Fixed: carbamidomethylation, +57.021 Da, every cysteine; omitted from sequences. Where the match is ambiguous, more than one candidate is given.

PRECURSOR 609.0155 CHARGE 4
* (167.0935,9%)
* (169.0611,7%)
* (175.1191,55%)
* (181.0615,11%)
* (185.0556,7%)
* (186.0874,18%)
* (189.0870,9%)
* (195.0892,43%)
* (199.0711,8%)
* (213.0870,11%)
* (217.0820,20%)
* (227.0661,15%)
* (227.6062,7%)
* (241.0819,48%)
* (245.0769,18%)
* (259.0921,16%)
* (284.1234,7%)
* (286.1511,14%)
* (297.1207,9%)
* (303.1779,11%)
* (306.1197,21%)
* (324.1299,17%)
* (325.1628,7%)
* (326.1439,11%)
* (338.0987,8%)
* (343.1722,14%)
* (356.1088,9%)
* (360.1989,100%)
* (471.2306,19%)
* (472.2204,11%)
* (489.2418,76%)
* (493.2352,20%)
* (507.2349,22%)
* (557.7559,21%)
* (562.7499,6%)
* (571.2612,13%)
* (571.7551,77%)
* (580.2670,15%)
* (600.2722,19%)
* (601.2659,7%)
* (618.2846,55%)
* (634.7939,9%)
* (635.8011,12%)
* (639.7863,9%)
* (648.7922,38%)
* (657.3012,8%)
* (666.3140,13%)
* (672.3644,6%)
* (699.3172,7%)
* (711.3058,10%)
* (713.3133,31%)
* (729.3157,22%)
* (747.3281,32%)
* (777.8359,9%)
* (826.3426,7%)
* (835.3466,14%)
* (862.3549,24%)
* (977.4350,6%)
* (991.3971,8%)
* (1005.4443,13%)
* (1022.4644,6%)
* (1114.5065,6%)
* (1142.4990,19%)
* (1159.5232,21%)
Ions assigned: 175.12 y1, 303.18 y2, 360.20 y3, 489.24 y4, 618.28 y5, 747.33 y6, 862.35 y7, 991.40 y8, 195.09 b2, 324.13 b3, 666.31 b5, 507.23 b8^2, 1142.50 b9, 571.76 b9^2, 657.30 b10^2, 286.15 y2-NH3, 343.17 y3-NH3, 471.23 y4-H2O, 472.22 y4-NH3, 600.27 y5-H2O, 729.32 y6-H2O, 306.12 b3-H2O, 562.75 b9-H2O^2, 648.79 b10-NH3^2, 713.31 b11-NH3^2, 777.84 b12-NH3^2, 835.35 b13-NH3^2, 167.09 a2, 1114.51 a9, 186.09 internal GQ, 217.08 internal ED-CO, 227.07 internal ED-H2O, 241.08 internal EE-H2O, 245.08 internal ED, 259.09 internal EE
Likeliest peptide: HGEWRPSYEK[+43.0058]EEDEEEGQR
Assignment confidence: 0.90
Mods: carbamylation on K10; Chemical formula: C101H145N31O40; Calculated mass: 2432.0265 Da; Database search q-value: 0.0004; Neutral mass: 2432.033 Da; Stretches of unproven order: H1-G2, W4-R5, P6-Y8

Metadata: The digest was prepared with trypsin. The fragments were produced by HCD.